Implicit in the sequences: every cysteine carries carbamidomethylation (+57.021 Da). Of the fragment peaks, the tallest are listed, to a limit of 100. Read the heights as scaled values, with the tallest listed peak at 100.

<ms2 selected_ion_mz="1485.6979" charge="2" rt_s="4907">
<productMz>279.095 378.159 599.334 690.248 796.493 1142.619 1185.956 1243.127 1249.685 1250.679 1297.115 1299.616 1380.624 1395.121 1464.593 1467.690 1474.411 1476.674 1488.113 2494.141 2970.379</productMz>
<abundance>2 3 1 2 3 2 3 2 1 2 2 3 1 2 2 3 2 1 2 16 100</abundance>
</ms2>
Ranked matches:
  DYVVPPGTECYVTGWGETQGTGGEGLLK, 0.60
Annotated peaks: {"b2": 279.095, "b3": 378.159, "y6-NH3": 599.334, "y25^2": 1297.115, "b12": 1380.624, "p-H2O^2": 1476.674, "y24": 2494.141, "p": 2970.379}

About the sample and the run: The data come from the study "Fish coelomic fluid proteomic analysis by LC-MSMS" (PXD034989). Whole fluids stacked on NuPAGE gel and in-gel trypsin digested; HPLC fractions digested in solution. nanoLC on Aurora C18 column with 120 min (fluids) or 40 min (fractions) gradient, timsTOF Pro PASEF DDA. Protein digestion was performed with trypsin. Instrument used: timsTOF Pro.